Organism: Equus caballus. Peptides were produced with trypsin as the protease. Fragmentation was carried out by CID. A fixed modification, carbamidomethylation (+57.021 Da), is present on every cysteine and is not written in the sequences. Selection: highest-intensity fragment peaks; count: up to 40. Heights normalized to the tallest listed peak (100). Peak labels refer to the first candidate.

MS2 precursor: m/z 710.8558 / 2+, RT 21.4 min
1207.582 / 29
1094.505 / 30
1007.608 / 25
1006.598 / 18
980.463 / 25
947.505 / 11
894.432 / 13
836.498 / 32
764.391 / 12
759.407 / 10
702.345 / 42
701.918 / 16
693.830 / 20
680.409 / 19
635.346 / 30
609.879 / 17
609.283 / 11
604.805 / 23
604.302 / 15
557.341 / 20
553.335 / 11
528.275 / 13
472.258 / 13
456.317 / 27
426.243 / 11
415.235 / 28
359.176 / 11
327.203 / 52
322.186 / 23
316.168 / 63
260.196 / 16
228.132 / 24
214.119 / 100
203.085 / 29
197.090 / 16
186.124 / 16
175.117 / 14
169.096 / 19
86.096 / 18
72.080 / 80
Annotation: 175.12: y1 +R, 322.19: y2 +F, 635.35: y5 +EAL, 764.39: y6 +E, 980.46: y8 +SE, 1094.51: y9 +N, 1207.58: y10 +L, 604.30: y10^2, 214.12: b2 +VN, 327.20: b3 +L, 528.28: b5 +NS, 197.09: b2-NH3, 186.12: a2, 702.35: parent-NH3^2, 228.13: int. NL, 72.08: imm(V), 86.10: imm(L/I)
Interpretation: VNLNSEEEALFR (0.99)
Elemental formula: C61H97N17O22
Matched intensity: 54%
Source protein: L-lactate dehydrogenase (LDHC, A0A5F5PIH4)
Location: 306-317
Likely co-fragmented peptide: MALVGLGVSHPVLK, charge 2, m/z 710.92; its peaks: 203.09: b2, 260.20: y2, 316.17: b3, 415.24: b4, 456.32: y4, 472.26: b5, 680.41: y6, 836.50: y8, 1006.60: y10